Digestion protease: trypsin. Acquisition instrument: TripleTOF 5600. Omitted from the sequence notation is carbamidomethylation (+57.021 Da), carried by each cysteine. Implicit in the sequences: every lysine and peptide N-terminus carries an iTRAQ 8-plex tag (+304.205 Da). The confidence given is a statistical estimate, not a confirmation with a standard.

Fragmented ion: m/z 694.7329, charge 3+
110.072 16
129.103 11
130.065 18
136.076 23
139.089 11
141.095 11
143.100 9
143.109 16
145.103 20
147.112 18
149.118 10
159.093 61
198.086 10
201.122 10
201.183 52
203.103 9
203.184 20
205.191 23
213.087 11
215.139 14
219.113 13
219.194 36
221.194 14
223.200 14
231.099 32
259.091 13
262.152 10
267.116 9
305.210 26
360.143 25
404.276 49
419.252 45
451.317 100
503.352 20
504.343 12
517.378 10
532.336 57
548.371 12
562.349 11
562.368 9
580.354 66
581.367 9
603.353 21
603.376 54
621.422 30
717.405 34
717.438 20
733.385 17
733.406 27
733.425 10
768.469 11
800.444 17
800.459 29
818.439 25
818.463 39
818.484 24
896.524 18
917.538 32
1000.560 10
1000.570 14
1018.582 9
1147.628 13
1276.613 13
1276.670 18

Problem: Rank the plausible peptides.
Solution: NLANTVTEEILEK, probability 99%

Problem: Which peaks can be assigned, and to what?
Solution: y1 451.317, y2 580.354, b2 532.336, b3 603.376, b1 419.252, b5 818.463, b6 917.538, b5-H2O 800.459, cleaved tag 305.210, b9 1276.670, b7-H2O 1000.570, b8 1147.628, a2 504.343, y2-H2O 562.349, b7 1018.582

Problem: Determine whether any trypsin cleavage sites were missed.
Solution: No, none.

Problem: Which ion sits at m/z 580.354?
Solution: m/z 580.354 is due to y2, that is, the last 2 residues (EK), charge 1+.

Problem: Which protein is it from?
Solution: Synaptotagmin binding cytoplasmic RNA interacting protein (SYNCRIP, A0ABI7Y5X3), residues 356 to 368.